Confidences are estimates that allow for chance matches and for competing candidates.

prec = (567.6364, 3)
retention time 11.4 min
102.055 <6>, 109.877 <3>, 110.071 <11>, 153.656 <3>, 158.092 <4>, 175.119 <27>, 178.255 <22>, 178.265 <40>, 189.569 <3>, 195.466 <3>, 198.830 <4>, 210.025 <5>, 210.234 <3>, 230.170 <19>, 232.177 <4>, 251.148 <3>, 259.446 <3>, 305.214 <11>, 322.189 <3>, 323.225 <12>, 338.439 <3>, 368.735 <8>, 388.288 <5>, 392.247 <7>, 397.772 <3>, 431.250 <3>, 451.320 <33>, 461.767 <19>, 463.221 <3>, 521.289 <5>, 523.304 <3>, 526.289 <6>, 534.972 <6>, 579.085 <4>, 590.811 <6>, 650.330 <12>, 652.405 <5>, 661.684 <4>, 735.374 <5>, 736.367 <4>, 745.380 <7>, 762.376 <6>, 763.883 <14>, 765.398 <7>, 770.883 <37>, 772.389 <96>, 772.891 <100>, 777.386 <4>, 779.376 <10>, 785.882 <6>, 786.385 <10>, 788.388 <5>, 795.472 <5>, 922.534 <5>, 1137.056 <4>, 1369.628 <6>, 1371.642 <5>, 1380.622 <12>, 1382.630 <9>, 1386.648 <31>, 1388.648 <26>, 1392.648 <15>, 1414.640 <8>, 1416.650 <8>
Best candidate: (tmtpro)-SEEEGEK(tmtpro)ER, almost certain, 99%
Chemical formula: C58[13C]14H119N15[15N]4O27
Monoisotopic mass: 1699.8874 Da
Precursor error: -0.0 ppm
Backbone bonds with an ion: 6 of 8
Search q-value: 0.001
Organism: Mus musculus
Precursor neutral mass: 1699.887 Da
Residues whose order the peaks leave open: G5-E6, K7-E8
Matched peaks: y1 +R = 175.119 | y3++ +K(tmtpro)E = 368.735 | y5 +GE = 922.534 | y5++ = 461.767 | y6++ +E = 526.289 | y7++ +E = 590.811 | b1 +(tmtpro)-S = 392.247 | b2 +E = 521.289 | b3 +E = 650.330 | b4 +E = 779.376 | y1-NH3 = 158.092 | imm E = 102.055 | cleaved tag = 305.214

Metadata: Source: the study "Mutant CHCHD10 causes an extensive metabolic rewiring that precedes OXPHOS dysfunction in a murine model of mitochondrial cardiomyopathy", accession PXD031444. The sample was obtained from Mus musculus. The proteins underwent trypsin digestion. Which instrument and fragmentation? Orbitrap Fusion Lumos and HCD.